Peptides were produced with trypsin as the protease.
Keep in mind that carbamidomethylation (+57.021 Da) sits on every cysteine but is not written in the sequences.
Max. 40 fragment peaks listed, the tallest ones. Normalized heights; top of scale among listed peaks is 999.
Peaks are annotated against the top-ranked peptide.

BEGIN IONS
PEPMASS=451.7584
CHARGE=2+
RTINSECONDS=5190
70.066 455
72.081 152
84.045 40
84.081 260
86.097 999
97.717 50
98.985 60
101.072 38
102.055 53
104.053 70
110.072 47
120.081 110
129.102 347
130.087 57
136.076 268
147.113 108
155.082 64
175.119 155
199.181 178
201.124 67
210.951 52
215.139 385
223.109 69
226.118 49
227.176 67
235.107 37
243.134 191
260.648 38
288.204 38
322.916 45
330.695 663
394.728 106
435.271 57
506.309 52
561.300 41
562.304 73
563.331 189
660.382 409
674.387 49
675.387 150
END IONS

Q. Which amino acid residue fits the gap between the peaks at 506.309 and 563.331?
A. Subtraction gives 57.022, which matches the residue mass of glycine (G) (57.021).

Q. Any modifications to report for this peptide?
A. No, nothing to report.

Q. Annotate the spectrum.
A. {"70.066": "imm. P", "84.045": "imm. E-H2O", "86.097": "imm. L/I", "102.055": "imm. E", "120.081": "imm. F", "155.082": "int. PG", "175.119": "y1+", "215.139": "a2+", "226.118": "int. PGA", "243.134": "b2+", "288.204": "y2+", "330.695": "y6++", "435.271": "y3+", "506.309": "y4+", "563.331": "y5+", "660.382": "y6+"}

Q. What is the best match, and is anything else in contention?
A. IEPGAFIR (99%)

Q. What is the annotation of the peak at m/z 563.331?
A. Assignment for m/z 563.331: y5+, i.e. the last 5 residues (GAFIR), charge 1+.